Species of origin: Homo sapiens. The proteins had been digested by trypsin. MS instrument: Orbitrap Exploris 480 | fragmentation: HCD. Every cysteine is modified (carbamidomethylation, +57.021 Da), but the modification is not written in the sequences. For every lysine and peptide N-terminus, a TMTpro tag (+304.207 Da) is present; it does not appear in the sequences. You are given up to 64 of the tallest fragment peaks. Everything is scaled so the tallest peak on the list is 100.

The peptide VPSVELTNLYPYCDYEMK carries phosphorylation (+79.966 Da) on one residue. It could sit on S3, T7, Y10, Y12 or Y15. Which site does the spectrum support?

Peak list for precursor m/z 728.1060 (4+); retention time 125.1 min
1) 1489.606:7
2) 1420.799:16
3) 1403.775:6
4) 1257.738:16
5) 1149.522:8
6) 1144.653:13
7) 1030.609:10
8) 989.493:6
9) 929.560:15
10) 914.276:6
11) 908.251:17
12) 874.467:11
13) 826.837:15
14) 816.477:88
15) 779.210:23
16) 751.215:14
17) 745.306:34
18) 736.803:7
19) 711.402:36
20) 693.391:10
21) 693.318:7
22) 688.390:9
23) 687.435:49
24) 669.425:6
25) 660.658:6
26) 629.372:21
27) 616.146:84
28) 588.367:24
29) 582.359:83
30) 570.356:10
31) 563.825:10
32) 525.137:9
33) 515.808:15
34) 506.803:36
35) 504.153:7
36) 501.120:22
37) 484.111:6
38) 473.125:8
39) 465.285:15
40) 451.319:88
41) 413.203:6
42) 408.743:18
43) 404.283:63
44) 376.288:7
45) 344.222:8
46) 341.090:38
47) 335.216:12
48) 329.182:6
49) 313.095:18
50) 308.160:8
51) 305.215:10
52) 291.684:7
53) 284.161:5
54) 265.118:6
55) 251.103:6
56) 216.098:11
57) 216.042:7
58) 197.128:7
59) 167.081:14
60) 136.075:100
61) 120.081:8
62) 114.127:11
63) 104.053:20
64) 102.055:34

The modification is on Y12: VPSVELTNLYPY(ph)CDYEMK. A fit to y(8)++ at 745.306, b(10) at 1420.799 and y(8) at 1489.606 is obtained with Y12 and not with Y10. The fragment evidence, y(4) at 874.467, y(5) at 989.493 and y(6) at 1149.522, agrees with Y12 but not with Y15. For y(8)++ at 745.306, b(9) at 1257.738 and b(10) at 1420.799, Y12 gives a match and placement on T7 gives none.

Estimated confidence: confident, 99%
Ion assignments: 136.075: immonium Y; 451.319: y(1); 816.477: b(5); 616.146: internal PY(ph)CD; 582.359: y(2); 404.283: b(1); 687.435: b(4); 341.090: internal PY(ph); 711.402: y(3); 102.055: immonium E; 745.306: y(8)++; 588.367: b(3); 779.210: internal PY(ph)CDY; 501.120: internal PY(ph)C; 104.053: immonium M; 313.095: internal PY(ph)-CO; 908.251: internal PY(ph)CDYE; 1420.799: b(10); 1257.738: b(9); 929.560: b(6); 826.837: y(9)++; 1144.653: b(8); 874.467: y(4); 216.098: internal TN; 570.356: b(3)-H2O; 693.391: y(3)-H2O; 1030.609: b(7); 305.215: intact tag; 1149.522: y(6); 291.684: y(2)++; 216.042: immonium Y(ph); 376.288: a(1); 1489.606: y(8); 504.153: internal YPY(ph); 669.425: b(4)-H2O; 413.203: internal PSVE; 329.182: internal LTN; 989.493: y(5); 1403.775: b(10)-NH3; 284.161: internal PSV